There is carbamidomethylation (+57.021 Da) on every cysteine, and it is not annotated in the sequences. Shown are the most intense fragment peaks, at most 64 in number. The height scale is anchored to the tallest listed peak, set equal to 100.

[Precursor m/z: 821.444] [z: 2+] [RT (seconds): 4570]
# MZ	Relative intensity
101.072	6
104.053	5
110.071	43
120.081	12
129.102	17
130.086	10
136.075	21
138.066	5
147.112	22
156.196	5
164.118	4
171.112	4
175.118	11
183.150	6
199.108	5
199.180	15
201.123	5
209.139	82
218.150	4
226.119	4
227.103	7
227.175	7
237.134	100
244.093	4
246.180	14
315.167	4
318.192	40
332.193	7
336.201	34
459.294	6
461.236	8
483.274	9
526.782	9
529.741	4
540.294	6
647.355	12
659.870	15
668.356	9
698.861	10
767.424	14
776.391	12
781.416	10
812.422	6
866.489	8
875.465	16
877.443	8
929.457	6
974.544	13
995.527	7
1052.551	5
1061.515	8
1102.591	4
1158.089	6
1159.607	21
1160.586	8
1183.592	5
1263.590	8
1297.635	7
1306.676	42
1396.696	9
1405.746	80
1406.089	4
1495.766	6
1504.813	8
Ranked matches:
1) HVVFGQVVEGMNVVK (confidence 99%)
Modifications: none
Elemental formula: C74H120N20O20S
Bond coverage: 14 of 14
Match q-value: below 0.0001
Protein: Peptidyl-prolyl cis-trans isomerase (AXG93_3932s1030, A0A176VHH1)
Protein's organism: Marchantia polymorpha
Observed mass: 1640.873 Da
Stretches of unproven order: none
Ions assigned: 101.07 = imm. Q | 104.05 = imm. M | 110.07 = imm. H | 120.08 = imm. F | 129.10 = y1-H2O | 130.09 = y1-NH3 | 147.11 = y1 | 209.14 = a2 | 237.13 = b2 | 246.18 = y2 | 318.19 = b3-H2O | 336.20 = b3 | 459.29 = y4 | 483.27 = b4 | 526.78 = b10^2+ | 540.29 = b5 | 647.36 = y6 | 668.36 = b6 | 698.86 = b13^2+ | 767.42 = b7 | 776.39 = y7 | 812.42 = prec-H2O^2+ | 866.49 = b8 | 875.47 = y8 | 974.54 = y9 | 995.53 = b9 | 1052.55 = b10 | 1102.59 = y10 | 1159.61 = y11 | 1183.59 = b11 | 1297.64 = b12 | 1306.68 = y12 | 1396.70 = b13 | 1405.75 = y13 | 1495.77 = b14 | 1504.81 = y14

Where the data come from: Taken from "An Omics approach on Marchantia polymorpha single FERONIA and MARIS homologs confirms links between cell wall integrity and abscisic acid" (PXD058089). Sample from Marchantia polymorpha. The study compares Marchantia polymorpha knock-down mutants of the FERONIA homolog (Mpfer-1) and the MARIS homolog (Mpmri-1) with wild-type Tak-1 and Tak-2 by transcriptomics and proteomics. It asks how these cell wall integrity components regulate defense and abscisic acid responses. Digested with trypsin. Acquisition details: instrument Q Exactive Plus, fragmentation HCD.